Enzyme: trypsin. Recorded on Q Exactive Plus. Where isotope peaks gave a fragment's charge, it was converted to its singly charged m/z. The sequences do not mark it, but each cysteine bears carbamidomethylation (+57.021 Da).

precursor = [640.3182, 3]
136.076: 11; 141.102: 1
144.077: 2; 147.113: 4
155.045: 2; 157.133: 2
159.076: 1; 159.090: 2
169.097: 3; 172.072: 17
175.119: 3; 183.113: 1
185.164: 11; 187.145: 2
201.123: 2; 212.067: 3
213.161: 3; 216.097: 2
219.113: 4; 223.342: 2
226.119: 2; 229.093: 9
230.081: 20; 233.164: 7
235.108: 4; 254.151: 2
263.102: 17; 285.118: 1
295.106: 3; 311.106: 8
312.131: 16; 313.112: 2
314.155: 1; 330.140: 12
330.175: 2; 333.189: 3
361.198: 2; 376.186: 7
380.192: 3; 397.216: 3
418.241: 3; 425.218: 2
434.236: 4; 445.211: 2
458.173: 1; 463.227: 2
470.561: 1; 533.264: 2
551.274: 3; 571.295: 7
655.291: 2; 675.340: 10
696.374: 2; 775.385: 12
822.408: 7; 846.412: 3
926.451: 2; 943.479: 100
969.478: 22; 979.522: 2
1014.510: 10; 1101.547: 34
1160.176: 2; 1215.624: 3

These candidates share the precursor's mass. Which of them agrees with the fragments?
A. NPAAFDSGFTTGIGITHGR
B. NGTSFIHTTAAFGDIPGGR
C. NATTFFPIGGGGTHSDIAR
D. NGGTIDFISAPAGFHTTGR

Choice D, NGGTIDFISAPAGFHTTGR.

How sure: 99%
Fragment ions: y_1 at 175.119, y_3 at 333.189, y_4 at 434.236, y_5 at 571.295, y_7 at 775.385, y_8 at 846.412, y_9 at 943.479, y_10 at 1014.510, y_11 at 1101.547, y_11²⁺ at 551.274, b_2 at 172.072, b_3 at 229.093, b_4 at 330.140, y_9-NH3 at 926.451, b_2-NH3 at 155.045, b_3-NH3 at 212.067, b_4-H2O at 312.131, b_4-NH3 at 313.112, b_5-H2O at 425.218, a_2 at 144.077, internal AP-CO at 141.102, internal GT at 159.076, internal AP at 169.097, internal IS-H2O at 183.113, internal IS at 201.123, internal GGT at 216.097, internal PAG at 226.119, internal DF-CO at 235.108, internal DF at 263.102, internal IDF at 376.186